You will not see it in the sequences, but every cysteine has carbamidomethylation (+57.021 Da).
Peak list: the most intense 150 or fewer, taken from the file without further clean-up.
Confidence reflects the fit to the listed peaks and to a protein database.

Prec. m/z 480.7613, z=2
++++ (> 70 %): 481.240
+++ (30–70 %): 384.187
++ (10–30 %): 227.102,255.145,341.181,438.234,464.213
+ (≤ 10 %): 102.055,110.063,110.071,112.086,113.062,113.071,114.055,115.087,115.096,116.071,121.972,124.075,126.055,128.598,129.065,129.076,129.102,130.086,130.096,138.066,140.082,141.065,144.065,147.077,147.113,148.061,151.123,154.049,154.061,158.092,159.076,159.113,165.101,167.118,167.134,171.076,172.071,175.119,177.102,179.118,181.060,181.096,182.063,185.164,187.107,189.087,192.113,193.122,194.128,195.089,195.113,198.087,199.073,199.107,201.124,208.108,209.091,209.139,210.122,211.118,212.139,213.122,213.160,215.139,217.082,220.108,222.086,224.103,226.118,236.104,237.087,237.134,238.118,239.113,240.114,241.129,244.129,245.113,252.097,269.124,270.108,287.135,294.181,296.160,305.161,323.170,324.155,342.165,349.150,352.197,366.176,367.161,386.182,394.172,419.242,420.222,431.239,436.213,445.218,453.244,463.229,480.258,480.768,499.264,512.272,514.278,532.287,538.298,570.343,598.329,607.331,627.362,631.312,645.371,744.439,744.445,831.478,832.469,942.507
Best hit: ESVITHFK (high)
PTMs: none
Molecular formula: C44H69N11O13
Monoisotopic mass: 959.5076 Da
Error: +0.4 ppm
Matched intensity: 5%
Bond coverage: 7 of 7
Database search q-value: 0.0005
Order not fixed by the main ion series: none
Identified fragments: y1 (147.113), y2 (294.181), y3 (431.239), y4 (532.287), y5 (645.371), y6 (744.439), y7 (831.478), b2 (217.082), y1-H2O (129.102), y1-NH3 (130.086), y4-H2O (514.278), y5-H2O (627.362), b2-H2O (199.073), b5-H2O (512.272), a1 (102.055), a2 (189.087), imm H (110.071)

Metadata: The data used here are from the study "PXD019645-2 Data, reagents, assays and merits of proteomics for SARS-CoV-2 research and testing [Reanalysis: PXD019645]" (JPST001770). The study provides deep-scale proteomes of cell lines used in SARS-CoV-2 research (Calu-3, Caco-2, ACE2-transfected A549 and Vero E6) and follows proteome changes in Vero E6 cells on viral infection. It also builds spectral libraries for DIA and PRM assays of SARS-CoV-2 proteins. The protease used was trypsin. Instrument used: Orbitrap Fusion Lumos.